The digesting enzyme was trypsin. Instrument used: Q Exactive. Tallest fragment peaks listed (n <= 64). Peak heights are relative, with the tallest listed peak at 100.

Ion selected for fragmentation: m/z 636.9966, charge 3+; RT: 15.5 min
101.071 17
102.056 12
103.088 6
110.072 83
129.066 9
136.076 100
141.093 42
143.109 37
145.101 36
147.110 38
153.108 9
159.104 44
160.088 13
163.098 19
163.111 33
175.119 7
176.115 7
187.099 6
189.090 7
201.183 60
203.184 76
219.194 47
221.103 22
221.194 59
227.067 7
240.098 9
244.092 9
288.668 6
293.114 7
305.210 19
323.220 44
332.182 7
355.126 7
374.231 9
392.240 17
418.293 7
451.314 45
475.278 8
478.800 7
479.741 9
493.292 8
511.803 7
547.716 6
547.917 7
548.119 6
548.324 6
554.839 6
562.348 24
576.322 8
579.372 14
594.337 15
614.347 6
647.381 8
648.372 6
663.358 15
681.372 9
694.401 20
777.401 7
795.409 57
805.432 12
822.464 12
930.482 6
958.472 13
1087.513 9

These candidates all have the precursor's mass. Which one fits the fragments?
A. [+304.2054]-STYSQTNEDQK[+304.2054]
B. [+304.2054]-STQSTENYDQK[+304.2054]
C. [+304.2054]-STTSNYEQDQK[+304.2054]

C, sequence [+304.2054]-STTSNYEQDQK[+304.2054].

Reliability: high
Identified fragments: 101.071 [Imm-Q] | 102.056 [Imm-E] | 136.076 [Imm-Y] | 305.210 [intact tag] | 392.240 [b1+] | 451.314 [y1+] | 475.278 [b2-H2O+] | 493.292 [b2+] | 562.348 [y2-NH3+] | 576.322 [b3-H2O+] | 579.372 [y2+] | 594.337 [b3+] | 663.358 [b4-H2O+] | 681.372 [b4+] | 694.401 [y3+] | 777.401 [b5-H2O+] | 795.409 [b5+] | 805.432 [y4-NH3+] | 822.464 [y4+] | 930.482 [a6+] | 958.472 [b6+] | 1087.513 [b7+]